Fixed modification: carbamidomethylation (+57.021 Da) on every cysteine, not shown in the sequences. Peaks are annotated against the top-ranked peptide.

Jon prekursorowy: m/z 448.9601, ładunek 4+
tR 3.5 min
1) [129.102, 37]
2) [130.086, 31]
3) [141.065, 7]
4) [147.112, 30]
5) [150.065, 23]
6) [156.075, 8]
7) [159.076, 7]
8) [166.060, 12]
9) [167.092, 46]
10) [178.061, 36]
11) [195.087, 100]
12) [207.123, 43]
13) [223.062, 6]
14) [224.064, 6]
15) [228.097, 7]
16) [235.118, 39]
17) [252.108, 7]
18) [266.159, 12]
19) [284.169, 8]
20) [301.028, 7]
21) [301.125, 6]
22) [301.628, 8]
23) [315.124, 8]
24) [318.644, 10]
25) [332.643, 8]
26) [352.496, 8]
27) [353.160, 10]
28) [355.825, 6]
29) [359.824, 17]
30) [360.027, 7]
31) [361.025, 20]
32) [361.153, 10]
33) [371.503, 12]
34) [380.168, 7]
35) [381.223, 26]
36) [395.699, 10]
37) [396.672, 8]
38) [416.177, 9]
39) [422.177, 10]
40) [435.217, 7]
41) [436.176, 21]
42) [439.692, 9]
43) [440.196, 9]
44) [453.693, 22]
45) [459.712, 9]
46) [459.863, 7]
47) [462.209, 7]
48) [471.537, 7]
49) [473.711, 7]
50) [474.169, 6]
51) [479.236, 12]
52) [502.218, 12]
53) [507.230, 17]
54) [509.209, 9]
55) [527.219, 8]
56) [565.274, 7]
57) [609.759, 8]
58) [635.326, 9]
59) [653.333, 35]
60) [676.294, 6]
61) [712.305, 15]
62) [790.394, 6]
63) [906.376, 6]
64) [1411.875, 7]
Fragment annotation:
195.087 → b2
167.092 → a2
207.123 → internal-PH-CO
235.118 → internal-PH
129.102 → y1-H2O
653.333 → y6
130.086 → y1-NH3
147.112 → y1
381.223 → y3
453.693 → b10^2
507.230 → internal-PHGTN
502.218 → b11^2
266.159 → y2-H2O
395.699 → y7^2
361.153 → b8^2
353.160 → b4
422.177 → b5-H2O
635.326 → y6-H2O
509.209 → b6-H2O
396.672 → b9^2
284.169 → y2
332.643 → b7^2
527.219 → b6
565.274 → y11^2
435.217 → y8-H2O^2
252.108 → b3
471.537 → b15^3
380.168 → internal-HGAN
141.065 → internal-GT-H2O
159.076 → internal-GT
790.394 → y7
906.376 → b10
Potential peptides:
* GHGTSSHGANPHGTNPHK, probability 99%
PTMs: none; Taxon: Nitrospira moscoviensis; Order not fixed by the main ion series: G1-H2, G13-N15

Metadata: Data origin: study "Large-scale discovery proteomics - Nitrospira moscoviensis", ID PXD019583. Sample from Nitrospira moscoviensis. Sample details: run type: fraction series; strain: M-1; genome: NZ_CP011801.1; material: cells; medium: NOB mineral salts medium with nitrite; setting: membrane bioreactor, steady state; extract: soluble protein fraction, high pH reversed-phase fractionated; fraction: high pH fraction 3. Proteins were subjected to digestion with trypsin. Spectrometer: Q Exactive.